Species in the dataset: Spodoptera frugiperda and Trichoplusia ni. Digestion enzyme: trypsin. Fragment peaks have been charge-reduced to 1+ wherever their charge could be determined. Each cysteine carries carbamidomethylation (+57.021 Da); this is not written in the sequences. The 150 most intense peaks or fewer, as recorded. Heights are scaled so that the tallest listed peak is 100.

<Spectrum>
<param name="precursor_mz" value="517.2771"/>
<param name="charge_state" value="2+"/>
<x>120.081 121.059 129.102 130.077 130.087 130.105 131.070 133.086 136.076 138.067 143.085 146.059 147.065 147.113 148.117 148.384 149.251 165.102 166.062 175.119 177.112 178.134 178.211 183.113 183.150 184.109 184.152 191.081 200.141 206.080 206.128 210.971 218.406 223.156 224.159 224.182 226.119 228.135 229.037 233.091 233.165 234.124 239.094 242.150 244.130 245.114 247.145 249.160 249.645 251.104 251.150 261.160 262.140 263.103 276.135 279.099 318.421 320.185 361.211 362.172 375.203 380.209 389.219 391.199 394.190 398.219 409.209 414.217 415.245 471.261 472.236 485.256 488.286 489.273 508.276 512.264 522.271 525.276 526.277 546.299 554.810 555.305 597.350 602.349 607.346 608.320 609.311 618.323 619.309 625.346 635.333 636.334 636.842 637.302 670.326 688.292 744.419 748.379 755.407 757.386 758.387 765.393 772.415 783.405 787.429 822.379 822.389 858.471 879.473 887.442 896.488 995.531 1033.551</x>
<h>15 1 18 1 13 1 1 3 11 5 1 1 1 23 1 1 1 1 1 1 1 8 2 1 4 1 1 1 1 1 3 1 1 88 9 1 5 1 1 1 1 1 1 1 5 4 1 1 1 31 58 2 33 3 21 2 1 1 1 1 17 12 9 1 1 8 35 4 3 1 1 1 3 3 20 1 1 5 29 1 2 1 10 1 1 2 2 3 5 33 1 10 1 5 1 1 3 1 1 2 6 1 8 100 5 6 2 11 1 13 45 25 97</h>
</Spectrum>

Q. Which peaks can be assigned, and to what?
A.
Imm-F 120.081
y1-H2O 129.102
y1-NH3 130.087
y1-H2O M+1 130.105
y1 147.113
y1 M+1 148.117
int. QV-CO 200.141
a2 223.156
a2 M+1 224.159
int. QV 228.135
int. IF-CO 233.165
y2-H2O 244.130
y2-NH3 245.114
int. VF 247.145
b2 251.150
int. IF 261.160
y2 262.140
int. FD 263.103
int. FQ 276.135
int. VFD 362.172
int. FQV 375.203
b3-H2O 380.209
int. IFQ 389.219
y3-H2O 391.199
b3 398.219
y3 409.209
int. IFQV 488.286
y4 508.276
int. FQVF 522.271
b4 526.277
a5 597.350
b5-NH3 608.320
y5-H2O 618.323
y5-NH3 619.309
b5 625.346
y5 636.334
a6 744.419
y6-H2O 765.393
b6 772.415
y6 783.405
b7 887.442
y7 896.488
parent 1033.551

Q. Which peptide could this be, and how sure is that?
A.
- HIFQVFDK, 0.99

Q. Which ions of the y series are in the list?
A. y1, y2, y3, y4, y5, y6 and y7.

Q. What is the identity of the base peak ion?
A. The peak at m/z 783.405 comes from y6, that is, the last 6 residues (FQVFDK), charge 1+.